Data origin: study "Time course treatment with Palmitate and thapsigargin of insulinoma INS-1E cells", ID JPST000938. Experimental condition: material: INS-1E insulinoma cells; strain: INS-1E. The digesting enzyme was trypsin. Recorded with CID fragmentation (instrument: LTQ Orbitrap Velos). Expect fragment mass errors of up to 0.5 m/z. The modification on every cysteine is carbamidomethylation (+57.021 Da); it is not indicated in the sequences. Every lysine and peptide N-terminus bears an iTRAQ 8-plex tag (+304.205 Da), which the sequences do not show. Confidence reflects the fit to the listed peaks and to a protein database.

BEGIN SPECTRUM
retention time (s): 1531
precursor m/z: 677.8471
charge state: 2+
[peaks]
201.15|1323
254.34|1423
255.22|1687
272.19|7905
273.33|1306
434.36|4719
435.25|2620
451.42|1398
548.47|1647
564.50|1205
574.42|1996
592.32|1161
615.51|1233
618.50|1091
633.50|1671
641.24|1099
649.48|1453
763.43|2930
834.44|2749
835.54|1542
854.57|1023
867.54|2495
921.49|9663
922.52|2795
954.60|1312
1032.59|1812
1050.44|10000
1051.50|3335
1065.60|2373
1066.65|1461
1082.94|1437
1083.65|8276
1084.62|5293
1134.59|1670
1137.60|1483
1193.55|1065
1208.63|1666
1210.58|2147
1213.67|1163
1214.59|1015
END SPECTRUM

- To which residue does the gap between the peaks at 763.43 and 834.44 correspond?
  The spacing of 71.01 matches alanine (A), whose residue mass is 71.04.

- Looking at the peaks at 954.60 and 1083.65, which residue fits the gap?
  Taking the difference yields 129.05, in agreement with glutamate (E), residue mass 129.04.

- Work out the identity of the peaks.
  - y2, 272.19
- y6, 763.43
- y7, 834.44
- y8, 921.49
- b1, 434.36
- b3, 592.32
- b5, 867.54
- b6, 954.60
- b7, 1083.65
- y2-NH3, 255.22
- b3-H2O, 574.42
- b7-H2O, 1065.60
- a3, 564.50
- y7 M+1, 835.54
- y8 M+1, 922.52
- b7-H2O M+1, 1066.65
- b7 M+1, 1084.62

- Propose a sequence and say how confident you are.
  ESAFQSEPR
How sure: firm

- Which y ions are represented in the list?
  y2, y6, y7 and y8.

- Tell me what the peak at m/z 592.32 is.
  The ion at m/z 592.32 is b3, corresponding to the first 3 residues (ESA), charge 1+.

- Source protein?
  E3 ubiquitin-protein ligase UBR4 (Ubr4, Q2TL32, Rattus norvegicus), residues 1743 to 1751; it is shared, with other genes numbering 1.

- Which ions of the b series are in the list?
  b1, b3, b5, b6 and b7.